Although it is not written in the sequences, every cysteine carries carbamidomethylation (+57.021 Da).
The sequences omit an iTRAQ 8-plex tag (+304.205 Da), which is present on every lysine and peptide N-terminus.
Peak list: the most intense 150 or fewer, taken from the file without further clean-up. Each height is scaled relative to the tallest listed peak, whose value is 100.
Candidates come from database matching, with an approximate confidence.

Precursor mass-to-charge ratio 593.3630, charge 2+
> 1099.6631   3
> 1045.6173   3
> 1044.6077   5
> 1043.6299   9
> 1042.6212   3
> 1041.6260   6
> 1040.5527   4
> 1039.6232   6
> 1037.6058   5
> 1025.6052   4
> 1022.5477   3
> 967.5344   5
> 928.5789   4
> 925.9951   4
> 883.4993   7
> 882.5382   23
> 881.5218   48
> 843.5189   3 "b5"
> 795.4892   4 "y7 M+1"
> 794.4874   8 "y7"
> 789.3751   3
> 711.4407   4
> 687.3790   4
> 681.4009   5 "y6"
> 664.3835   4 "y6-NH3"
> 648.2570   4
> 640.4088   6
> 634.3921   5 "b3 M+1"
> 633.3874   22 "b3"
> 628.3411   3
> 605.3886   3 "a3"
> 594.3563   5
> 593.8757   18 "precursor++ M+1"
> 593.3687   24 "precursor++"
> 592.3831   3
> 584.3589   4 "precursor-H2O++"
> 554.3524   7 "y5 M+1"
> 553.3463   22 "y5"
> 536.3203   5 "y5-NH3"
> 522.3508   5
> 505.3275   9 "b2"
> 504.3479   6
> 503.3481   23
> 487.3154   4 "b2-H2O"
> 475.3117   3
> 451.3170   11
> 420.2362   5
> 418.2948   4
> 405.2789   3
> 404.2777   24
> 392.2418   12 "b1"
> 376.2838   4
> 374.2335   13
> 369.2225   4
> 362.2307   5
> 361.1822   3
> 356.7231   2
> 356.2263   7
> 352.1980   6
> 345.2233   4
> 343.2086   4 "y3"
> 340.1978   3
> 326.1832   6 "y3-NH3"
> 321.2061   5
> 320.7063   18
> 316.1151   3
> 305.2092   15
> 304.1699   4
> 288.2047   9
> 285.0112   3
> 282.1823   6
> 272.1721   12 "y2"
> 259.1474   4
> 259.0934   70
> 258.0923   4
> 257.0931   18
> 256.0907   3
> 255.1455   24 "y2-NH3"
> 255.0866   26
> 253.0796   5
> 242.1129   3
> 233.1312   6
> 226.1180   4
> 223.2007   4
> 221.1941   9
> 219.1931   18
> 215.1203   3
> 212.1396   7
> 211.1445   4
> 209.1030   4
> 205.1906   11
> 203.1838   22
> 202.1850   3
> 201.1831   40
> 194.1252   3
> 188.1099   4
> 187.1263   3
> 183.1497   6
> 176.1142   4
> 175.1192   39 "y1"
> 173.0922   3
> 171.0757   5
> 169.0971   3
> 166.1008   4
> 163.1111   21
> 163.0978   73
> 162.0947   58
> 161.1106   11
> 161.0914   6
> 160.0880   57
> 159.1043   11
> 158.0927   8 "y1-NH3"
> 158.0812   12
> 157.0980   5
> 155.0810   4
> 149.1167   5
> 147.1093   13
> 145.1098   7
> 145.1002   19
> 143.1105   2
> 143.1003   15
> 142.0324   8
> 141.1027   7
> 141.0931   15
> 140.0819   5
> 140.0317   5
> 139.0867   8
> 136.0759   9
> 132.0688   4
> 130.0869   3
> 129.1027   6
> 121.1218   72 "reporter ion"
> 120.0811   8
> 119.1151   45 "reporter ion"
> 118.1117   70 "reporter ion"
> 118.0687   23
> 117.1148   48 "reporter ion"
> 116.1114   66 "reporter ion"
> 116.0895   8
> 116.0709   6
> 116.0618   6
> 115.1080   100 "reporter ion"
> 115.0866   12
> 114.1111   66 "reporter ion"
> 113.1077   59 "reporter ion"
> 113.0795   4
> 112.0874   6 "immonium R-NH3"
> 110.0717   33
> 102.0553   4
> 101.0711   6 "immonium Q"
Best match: SLQPLAPR
Assignment confidence: near certain, 99%
Theoretical neutral mass: 1184.7184 Da
Intensity explained: 40%
Cleavages seen: 6 of 7
Protein's organism: Homo sapiens
Order not fixed by the main ion series: P4-L5

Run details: The sample was sourced from Homo sapiens. Experimental condition: material: uterosacral ligament connective tissue. The sample was digested using trypsin. The experiment used Q Exactive as its mass spectrometer.